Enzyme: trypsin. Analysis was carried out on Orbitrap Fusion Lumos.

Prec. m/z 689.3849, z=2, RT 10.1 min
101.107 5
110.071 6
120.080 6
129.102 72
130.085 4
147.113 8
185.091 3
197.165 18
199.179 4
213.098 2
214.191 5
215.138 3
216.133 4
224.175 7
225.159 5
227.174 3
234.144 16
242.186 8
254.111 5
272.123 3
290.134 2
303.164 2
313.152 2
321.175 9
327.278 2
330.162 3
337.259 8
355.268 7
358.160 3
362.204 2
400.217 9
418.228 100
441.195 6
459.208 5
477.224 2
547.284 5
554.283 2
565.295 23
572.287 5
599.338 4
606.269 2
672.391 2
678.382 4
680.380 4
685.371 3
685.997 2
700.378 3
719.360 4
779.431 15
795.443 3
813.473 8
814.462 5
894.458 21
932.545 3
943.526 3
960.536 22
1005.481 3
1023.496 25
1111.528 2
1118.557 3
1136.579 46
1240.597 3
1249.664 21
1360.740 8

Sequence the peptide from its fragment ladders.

Neutral mass 1376.755 Da (precursor m/z 689.3849, 2+).

The y-ion series, read from the C-terminus, with a start of 19.018 (water plus a proton):
y1 147.113: +128.095 = K
y2 234.144: +87.031 = S
y3 321.175: +87.031 = S
y4 418.228: +97.053 = P
y5 565.295: +147.067 = F
y6 678.382: +113.087 = L/I
y7 779.431: +101.049 = T
y8 894.458: +115.027 = D
y9 1023.496: +129.038 = E
y10 1136.579: +113.083 = L/I
y11 1249.664: +113.085 = L/I
From the last y ion to the whole peptide (MH+): 128.10 = K

Beginning at a proton (1.007), read the b ions from the N-terminus:
b2 242.186: +241.179 = maybe K + L/I; order not shown
b3 355.268: +113.082 = L/I
b5 599.338: +244.070 = maybe D + E, or M(+15.99) + P; order not shown
b6 700.378: +101.040 = T
b7 813.473: +113.095 = L/I
b8 960.536: +147.063 = F

Matched to KLLEDTLFPSSK, 1376.755 Da calc. The mass differences alone cannot distinguish L from I.

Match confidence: very high
Assigned peaks:
y1: 147.11
y2: 234.14
y3: 321.18
y4: 418.23
y5: 565.30
y6: 678.38
y7: 779.43
y8: 894.46
y9: 1023.50
y10: 1136.58
y11: 1249.66
b2: 242.19
b3: 355.27
b5: 599.34
b6: 700.38
b7: 813.47
b8: 960.54
y1-H2O: 129.10
y1-NH3: 130.09
y2-H2O: 216.13
y3-H2O: 303.16
y4-H2O: 400.22
y5-H2O: 547.28
y9-H2O: 1005.48
y10-H2O: 1118.56
b2-H2O: 224.18
b2-NH3: 225.16
b3-H2O: 337.26
a1: 101.11
a2: 214.19
a3: 327.28
a6: 672.39
a8: 932.55
precursor-H2O++: 680.38
internal-PS: 185.09
internal-LL-CO: 199.18
internal-TL: 215.14
internal-LL: 227.17
internal-PSS-H2O: 254.11
internal-PSS: 272.12
internal-DTL: 330.16
internal-LED: 358.16
internal-TLF: 362.20
internal-LEDT: 459.21
immonium F: 120.08